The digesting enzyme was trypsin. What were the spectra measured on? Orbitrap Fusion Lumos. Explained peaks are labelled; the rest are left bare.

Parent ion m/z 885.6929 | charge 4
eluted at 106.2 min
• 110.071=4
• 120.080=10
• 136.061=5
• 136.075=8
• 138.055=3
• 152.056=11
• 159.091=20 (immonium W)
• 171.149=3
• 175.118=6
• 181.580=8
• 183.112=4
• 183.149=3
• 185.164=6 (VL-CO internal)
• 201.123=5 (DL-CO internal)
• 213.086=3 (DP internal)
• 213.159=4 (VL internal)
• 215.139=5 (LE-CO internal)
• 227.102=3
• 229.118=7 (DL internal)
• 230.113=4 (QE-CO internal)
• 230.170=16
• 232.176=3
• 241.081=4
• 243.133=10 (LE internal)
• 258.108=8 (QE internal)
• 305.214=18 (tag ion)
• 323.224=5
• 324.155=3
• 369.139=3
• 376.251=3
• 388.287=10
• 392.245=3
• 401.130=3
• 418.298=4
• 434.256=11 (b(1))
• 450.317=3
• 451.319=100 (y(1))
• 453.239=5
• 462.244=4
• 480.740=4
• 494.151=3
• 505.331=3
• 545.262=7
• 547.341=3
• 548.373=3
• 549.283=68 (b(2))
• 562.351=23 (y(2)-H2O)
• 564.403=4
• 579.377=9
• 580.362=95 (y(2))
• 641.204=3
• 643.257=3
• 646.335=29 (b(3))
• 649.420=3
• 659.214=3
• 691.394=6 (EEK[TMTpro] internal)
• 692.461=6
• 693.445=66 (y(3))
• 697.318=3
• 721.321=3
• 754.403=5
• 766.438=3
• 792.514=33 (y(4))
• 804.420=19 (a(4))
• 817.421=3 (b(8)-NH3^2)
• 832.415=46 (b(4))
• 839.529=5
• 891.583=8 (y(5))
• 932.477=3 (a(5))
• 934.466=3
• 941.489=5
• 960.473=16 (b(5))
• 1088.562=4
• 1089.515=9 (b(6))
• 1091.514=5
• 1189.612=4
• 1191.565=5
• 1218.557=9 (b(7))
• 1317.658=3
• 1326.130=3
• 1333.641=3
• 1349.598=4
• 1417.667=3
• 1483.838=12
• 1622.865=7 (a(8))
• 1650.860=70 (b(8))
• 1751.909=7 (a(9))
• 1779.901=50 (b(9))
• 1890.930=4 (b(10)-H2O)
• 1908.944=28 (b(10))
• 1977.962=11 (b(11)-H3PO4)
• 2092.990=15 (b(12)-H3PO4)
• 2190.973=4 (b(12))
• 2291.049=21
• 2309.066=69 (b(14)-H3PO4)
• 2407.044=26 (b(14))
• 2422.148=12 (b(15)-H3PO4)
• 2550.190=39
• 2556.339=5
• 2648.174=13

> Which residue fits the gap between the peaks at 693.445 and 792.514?
The two peaks differ by 99.069; this matches valine (V), residue mass 99.068.

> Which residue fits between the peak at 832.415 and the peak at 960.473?
The spacing comes out at 128.058. That corresponds to glutamine (Q), residue mass 128.059.

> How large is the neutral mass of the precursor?
A neutral mass of 3538.742 Da follows from (m/z − 1.00728) × 4.

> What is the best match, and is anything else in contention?
1. [TMTpro]-EDPWQEEK[TMTpro]EES[Phospho]DTDLEVVLEK[TMTpro], probability 85%
2. [TMTpro]-EDPWQEEK[TMTpro]EESDT[Phospho]DLEVVLEK[TMTpro], probability 10%
The fragments leave the site open.